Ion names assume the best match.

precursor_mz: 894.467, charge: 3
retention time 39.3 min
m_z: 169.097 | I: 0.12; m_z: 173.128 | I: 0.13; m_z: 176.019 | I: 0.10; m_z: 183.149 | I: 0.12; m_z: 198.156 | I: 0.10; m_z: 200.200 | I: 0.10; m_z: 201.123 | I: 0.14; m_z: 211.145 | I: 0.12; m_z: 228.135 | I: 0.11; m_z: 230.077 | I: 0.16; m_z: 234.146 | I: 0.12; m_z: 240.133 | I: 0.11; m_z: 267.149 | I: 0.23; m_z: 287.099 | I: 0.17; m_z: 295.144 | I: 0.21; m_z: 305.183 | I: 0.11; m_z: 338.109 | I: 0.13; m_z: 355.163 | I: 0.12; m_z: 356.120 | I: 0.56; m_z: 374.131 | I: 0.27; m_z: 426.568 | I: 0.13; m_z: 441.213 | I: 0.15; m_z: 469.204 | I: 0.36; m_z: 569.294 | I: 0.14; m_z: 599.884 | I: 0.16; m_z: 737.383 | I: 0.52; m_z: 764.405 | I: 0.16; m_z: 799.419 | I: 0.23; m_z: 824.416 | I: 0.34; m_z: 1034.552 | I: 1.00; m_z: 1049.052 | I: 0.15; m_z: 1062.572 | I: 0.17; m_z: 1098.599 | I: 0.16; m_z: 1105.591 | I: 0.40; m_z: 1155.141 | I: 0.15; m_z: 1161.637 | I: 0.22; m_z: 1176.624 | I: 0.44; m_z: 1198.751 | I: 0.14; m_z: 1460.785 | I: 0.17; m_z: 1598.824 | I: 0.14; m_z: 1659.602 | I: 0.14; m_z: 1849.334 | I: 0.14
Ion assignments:
y(2) +SK	234.146
y(3) +A	305.183
y(5) +YT	569.294
y(7) +PA	737.383
y(8) +S	824.416
y(10) +PL	1034.552
y(11) +A	1105.591
y(12) +A	1176.624
y(15) +GQV	1460.785
y(16)++ +H	799.419
b(3) +N(+0.98)GG	230.077
b(4) +G	287.099
b(5) +S	374.131
b(5)-H2O	356.120
b(6)-H2O	469.204
int(AP)	169.097
int(SI-CO)	173.128
int(PL-CO)	183.149
int(SI)	201.123
int(PL)	211.145
int(NI)	228.135
int(AAP)	240.133
Leading candidate: N(+0.98)GGGSIVNIASIHGQVAAPLSPAYTASK 0.90
Chemical formula: C117H189N33O39
Backbone bonds with an ion: 13 of 27
Protein: Short-chain dehydrogenase/reductase SDR (Fjoh_0075, A5FNW1)
Location: 133-160
Organism: Flavobacterium johnsoniae
Precursor neutral mass: 2680.379 Da

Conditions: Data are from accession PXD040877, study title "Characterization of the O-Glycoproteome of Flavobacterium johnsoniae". The sample material stems from Flavobacterium johnsoniae UW101. Conditions of this sample: strain: UW101; extract: SDS-PAGE gel bands, trypsin digest. Proteins were subjected to digestion with trypsin. Instrument used: Orbitrap Fusion Lumos.